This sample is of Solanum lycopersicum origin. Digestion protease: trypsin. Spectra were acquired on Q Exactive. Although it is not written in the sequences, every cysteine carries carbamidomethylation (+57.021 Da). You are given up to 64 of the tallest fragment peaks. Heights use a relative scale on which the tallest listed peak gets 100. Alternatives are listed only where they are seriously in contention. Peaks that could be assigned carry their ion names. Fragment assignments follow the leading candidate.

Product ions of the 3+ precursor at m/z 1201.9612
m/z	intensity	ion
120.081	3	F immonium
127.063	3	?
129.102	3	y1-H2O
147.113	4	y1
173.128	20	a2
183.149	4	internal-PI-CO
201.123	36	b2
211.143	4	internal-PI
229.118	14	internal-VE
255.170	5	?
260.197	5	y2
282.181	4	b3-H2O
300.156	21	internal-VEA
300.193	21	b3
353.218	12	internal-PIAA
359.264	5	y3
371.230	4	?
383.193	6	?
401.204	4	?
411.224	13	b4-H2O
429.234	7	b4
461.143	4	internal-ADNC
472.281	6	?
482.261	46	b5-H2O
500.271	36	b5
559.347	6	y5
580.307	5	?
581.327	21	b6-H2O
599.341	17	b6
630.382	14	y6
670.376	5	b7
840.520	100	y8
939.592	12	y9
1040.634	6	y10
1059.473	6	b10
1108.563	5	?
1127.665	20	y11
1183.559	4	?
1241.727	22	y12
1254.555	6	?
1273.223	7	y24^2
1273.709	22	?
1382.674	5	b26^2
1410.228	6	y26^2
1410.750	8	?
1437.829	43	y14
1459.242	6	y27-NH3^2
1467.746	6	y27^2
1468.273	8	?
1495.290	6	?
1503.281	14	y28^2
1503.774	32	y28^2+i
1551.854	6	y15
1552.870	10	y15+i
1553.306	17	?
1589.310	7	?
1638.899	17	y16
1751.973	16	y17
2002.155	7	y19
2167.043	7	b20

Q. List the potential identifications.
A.
1. SLVEAVADNCPDAFIHIISNPVNSTVPIAAEVLK | very strong, 99%

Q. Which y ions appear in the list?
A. y1, y2, y3, y5, y6, y8, y9, y10, y11, y12, y14, y15, y16, y17, y19, y24, y26, y27 and y28.

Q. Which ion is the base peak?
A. m/z 840.520 = y8; the last 8 residues (PIAAEVLK), charge 1+.

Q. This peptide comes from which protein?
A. malate dehydrogenase (LOC101248141, A0A3Q7J3Q3), residues 192 to 225.